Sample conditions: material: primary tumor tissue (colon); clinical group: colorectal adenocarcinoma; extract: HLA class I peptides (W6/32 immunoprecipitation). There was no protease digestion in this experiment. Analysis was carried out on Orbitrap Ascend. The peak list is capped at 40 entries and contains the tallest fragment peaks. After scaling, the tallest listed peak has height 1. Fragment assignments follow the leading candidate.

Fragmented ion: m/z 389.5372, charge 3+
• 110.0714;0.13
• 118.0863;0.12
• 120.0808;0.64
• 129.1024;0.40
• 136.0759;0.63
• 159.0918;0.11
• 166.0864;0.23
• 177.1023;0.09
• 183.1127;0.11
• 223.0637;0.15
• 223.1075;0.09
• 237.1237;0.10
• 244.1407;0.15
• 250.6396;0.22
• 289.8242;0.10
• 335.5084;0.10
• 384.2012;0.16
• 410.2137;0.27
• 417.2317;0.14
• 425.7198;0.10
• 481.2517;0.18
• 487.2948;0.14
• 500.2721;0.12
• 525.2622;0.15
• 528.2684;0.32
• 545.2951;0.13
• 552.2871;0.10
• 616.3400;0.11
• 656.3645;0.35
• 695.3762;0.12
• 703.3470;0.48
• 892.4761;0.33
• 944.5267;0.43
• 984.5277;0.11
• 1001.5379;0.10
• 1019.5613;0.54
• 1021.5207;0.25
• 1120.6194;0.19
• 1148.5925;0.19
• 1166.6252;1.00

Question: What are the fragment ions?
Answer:
mz,ion
110.0714,imm H
118.0863,y1
120.0808,imm F
136.0759,imm Y
244.1407,b2
500.2721,a4
525.2622,b8²⁺
528.2684,b4
656.3645,b5

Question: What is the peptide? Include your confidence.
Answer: SRFHKTYEV (prob. 99%)

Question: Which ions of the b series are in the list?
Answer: b2, b4, b5 and b8.

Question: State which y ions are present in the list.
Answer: y1.